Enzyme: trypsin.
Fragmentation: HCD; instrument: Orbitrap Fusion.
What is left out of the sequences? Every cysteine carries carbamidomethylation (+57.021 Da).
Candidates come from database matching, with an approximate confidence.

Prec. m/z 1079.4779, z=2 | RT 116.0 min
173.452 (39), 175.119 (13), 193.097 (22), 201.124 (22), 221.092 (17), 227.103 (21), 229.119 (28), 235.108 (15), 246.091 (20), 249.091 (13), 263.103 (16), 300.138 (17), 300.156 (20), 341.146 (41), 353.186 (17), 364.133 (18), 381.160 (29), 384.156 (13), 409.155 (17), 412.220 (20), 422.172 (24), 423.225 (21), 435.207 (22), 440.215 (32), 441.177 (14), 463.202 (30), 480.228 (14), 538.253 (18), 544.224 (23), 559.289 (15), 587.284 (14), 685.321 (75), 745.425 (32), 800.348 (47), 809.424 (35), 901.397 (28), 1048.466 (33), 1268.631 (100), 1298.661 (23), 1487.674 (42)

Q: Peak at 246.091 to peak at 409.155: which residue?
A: The peaks are 163.064 apart, matching tyrosine (Y) with residue mass 163.063.

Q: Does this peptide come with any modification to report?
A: Yes, list deamidation on N13.

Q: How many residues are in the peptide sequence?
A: It has 18 residues.

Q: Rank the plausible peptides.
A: GMGYYVPENVFTN[Deamidated]FDFEK
Match probability: 0.99

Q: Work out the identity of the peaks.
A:
y5 685.321
y6 800.348
y12 1487.674
int PEN 341.146
y8 1048.466
int VPEN 440.215
a4 381.160
y7 901.397
y3 423.225
b3 246.091
y4 538.253
b4 409.155
int PENVF 587.284
int GYY 384.156

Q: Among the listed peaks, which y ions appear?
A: y3, y4, y5, y6, y7, y8 and y12.

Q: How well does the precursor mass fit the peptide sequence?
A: m/z (calc) = 1079.4773; error = +0.5 ppm.

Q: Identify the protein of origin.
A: Beta-ketoacyl-[acyl-carrier-protein] synthase III (fabH, Q8RGX7), residues 8 to 25.